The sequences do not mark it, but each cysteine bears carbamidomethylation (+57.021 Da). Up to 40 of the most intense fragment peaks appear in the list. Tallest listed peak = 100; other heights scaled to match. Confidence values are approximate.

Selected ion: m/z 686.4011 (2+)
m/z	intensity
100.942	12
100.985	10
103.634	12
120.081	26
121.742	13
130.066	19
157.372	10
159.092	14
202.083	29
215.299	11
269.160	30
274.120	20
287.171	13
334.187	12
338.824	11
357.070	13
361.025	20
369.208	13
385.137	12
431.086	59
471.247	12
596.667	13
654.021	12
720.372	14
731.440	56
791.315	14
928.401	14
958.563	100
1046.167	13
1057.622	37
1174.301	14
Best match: GGSIVNISSVLGIR (90%)
Modified residues: none; Calculated monoisotopic mass: 1370.7882 Da; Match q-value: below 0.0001
Assigned peaks:
  202.083 b3
  731.440 y7
  958.563 y9
  1057.622 y10

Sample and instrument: The sample was taken from Nitrososphaera viennensis EN76. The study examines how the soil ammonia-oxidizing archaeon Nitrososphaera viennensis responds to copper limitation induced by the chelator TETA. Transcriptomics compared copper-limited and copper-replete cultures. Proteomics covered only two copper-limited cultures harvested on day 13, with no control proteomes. The digesting enzyme was trypsin. Tandem mass spectra were obtained on Q Exactive Plus. The peak lists were processed by MaxQuant, which moves fragments of known charge to their 1+ m/z.